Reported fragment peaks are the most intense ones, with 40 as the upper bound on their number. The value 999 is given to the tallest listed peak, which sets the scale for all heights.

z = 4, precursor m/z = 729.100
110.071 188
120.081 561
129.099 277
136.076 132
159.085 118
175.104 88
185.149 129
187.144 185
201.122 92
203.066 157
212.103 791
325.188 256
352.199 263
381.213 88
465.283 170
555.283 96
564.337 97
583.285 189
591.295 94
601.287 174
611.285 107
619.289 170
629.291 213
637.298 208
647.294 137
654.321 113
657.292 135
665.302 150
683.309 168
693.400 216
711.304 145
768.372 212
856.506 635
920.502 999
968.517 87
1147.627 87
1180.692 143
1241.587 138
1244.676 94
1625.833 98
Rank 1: TIHIVEVDDSFDSTISADTVNSWFSK, 0.90
PTMs: none | Calculated mass: 2912.3716 Da | Intensity explained: 29% | Cleavages seen: 8 of 25 | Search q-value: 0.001 | Observed mass: 2912.371 Da | Residues the ladder does not order: T1-H3, V5-E6, V7-S10, F11-I15, S16-V20, S22-W23, F24-K26
Ion assignments: 120.081 -> immonium F; 352.199 -> b3; 693.400 -> b6; 768.372 -> y6; 637.298 -> y5-NH3; 110.071 -> immonium H; 187.144 -> a2; 465.283 -> b4; 1241.587 -> y11; 654.321 -> y5; 555.283 -> b10^2; 381.213 -> y3

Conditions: The proteins were cleaved with trypsin.